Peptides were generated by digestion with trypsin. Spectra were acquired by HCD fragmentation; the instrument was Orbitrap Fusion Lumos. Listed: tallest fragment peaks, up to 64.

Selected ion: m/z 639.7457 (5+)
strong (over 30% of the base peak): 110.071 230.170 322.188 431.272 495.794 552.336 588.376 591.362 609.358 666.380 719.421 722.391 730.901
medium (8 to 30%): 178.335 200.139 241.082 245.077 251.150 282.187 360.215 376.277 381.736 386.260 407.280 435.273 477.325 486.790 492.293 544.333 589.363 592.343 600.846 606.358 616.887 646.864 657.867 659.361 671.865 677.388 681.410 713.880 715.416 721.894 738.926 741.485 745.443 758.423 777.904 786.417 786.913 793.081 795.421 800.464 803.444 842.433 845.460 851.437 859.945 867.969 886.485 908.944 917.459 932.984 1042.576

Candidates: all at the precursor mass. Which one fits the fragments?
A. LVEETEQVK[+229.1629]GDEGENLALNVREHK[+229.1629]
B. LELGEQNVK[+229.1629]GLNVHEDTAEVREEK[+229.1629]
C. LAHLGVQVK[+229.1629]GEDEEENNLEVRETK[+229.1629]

Answer: C (LAHLGVQVK[+229.1629]GEDEEENNLEVRETK[+229.1629]). How many b and y ions match? 2 for A, 1 for B and 25 for C.

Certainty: secure, 99%
Annotation:
376.277	y1
477.325	y2
381.736	y4 2+
431.272	y5 2+
495.794	y6 2+
552.336	y7 2+
609.358	y8 2+
666.380	y9 2+
730.901	y10 2+
795.421	y11 2+
859.945	y12 2+
917.459	y13 2+
793.081	y16 3+
322.188	b3
435.273	b4
492.293	b5
591.362	b6
719.421	b7
360.215	b7 2+
588.376	b9 2+
616.887	b10 2+
681.410	b11 2+
738.926	b12 2+
803.444	b13 2+
867.969	b14 2+
745.443	y4-NH3
486.790	y6-H2O 2+
600.846	y8-NH3 2+
657.867	y9-NH3 2+
721.894	y10-H2O 2+
722.391	y10-NH3 2+
786.417	y11-H2O 2+
786.913	y11-NH3 2+
851.437	y12-NH3 2+
908.944	y13-NH3 2+
407.280	a4
245.077	int(ED)
251.150	int(HL)
544.333	int(K[+229.1629]GE)
659.361	int(K[+229.1629]GED)
110.071	imm. H
230.170	intact tag